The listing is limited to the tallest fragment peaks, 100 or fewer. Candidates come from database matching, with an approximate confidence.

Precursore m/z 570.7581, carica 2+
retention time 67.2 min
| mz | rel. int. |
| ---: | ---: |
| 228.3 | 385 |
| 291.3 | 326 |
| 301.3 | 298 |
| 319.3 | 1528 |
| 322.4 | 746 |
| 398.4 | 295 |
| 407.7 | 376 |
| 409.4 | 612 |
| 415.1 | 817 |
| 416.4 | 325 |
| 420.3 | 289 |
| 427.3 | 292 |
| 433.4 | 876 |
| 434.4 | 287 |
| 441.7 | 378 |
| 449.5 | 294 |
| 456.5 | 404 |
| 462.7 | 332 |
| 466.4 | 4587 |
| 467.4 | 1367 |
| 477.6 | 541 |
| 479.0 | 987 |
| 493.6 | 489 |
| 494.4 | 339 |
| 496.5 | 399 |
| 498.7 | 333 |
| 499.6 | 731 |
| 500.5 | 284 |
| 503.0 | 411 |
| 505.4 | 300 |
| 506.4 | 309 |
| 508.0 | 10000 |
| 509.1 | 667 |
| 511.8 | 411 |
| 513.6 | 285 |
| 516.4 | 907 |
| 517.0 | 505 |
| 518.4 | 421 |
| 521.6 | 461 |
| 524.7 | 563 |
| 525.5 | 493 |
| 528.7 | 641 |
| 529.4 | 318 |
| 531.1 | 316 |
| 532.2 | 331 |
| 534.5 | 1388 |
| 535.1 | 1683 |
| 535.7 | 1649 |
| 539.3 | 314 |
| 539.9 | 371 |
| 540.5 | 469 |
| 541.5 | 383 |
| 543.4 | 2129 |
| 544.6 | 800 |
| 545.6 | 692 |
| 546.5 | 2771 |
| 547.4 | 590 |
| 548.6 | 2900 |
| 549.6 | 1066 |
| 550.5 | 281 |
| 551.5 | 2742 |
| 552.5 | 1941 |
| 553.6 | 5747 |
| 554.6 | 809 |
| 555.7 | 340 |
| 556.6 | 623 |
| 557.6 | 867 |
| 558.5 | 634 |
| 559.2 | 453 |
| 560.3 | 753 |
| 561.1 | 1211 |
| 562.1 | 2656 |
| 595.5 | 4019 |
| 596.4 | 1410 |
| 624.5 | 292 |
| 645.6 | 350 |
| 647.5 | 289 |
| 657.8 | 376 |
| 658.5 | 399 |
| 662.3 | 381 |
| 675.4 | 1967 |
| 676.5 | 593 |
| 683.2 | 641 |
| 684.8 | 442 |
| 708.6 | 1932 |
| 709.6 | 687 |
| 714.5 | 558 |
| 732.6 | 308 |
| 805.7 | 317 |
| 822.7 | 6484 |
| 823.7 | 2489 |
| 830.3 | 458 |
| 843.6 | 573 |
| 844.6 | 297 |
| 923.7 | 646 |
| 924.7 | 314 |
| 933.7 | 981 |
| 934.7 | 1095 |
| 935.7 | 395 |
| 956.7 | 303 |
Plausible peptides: {"[Carbamidomethyl]-C[Carbamidomethyl]TNLEGSFR": "85%"}
Mods: carbamidomethylation on the N-terminus and carbamidomethylation on C1 | Chemical formula: C46H73N15O17S | Error: -1.1 ppm | Backbone bonds with an ion: 7 of 8 | Protein's organism: Homo sapiens | Measured neutral mass: 1139.502 Da | Order not fixed by the main ion series: F8-R9
Labelled peaks:
322.4	y2+ +FR
409.4	y3+ +S
466.4	y4+ +G
595.5	y5+ +E
708.6	y6+ +L
822.7	y7+ +N
923.7	y8+ +T
319.3	b2+ +[Carbamidomethyl]-C[Carbamidomethyl]T
433.4	b3+ +N
546.5	b4+ +L
675.4	b5+ +E
301.3	b2-H2O+
658.5	b5-NH3+
714.5	b6-H2O+
291.3	a2+
562.1	parent-H2O++
434.4	b3+ 13C
467.4	y4+ 13C
547.4	b4+ 13C
596.4	y5+ 13C
676.5	b5+ 13C
709.6	y6+ 13C
823.7	y7+ 13C
924.7	y8+ 13C

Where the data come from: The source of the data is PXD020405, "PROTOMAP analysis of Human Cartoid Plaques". The analysed material came from Homo sapiens. Sample conditions: material: carotid atherosclerotic plaque tissue; clinical group: carotid atherosclerosis; method: SDS-PAGE in-gel tryptic digest, label-free LC-MS/MS; fraction: gel band 1. Cleaved with trypsin. Precursor fragmentation: CID. Fragments were measured at unit resolution, so match them within 0.5 m/z.